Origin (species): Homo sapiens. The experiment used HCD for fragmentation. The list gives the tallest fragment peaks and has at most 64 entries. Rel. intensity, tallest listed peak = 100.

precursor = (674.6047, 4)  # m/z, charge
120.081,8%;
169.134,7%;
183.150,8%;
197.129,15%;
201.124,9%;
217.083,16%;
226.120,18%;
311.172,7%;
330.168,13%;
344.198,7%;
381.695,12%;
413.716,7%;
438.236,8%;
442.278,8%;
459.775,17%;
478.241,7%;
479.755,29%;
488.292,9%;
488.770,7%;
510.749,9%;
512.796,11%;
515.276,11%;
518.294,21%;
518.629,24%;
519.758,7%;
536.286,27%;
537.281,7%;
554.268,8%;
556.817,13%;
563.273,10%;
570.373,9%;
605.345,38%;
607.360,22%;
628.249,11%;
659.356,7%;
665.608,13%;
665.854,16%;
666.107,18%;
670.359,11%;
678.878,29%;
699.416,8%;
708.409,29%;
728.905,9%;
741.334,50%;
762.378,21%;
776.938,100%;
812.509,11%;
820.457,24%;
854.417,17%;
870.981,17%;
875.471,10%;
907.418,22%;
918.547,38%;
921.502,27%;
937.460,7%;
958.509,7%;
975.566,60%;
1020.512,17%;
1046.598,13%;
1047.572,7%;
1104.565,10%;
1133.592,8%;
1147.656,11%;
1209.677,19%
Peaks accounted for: 442.28 [y4]; 570.37 [y5]; 699.42 [y6]; 812.51 [y7]; 975.57 [y8]; 488.29 [y8 2+]; 556.82 [y9 2+]; 1209.68 [y10]; 605.35 [y10 2+]; 678.88 [y11 2+]; 776.94 [y13 2+]; 518.29 [y13 3+]; 820.46 [y14 2+]; 870.98 [y15 2+]; 921.50 [y16 2+]; 628.25 [b5]; 741.33 [b6]; 854.42 [b7]; 478.24 [b8 2+]; 937.46 [b8-H2O]; 519.76 [b9-H2O 2+]; 563.27 [b10-H2O 2+]; 670.36 [precursor-NH3 4+]; 169.13 [internal-PV-CO]; 197.13 [internal-PV]; 344.20 [internal-PVF]; 120.08 [imm(F)]; 518.63 [y13 3+ isotope]
Hits: {"DNHFNLLTTSPVFPHYIEKPLGR": "90%"}
Precursor error: -0.8 ppm
Intensity explained: 53%
Precursor neutral mass: 2694.390 Da
Order not fixed by the main ion series: D1-N5, P11-V12, P20-R23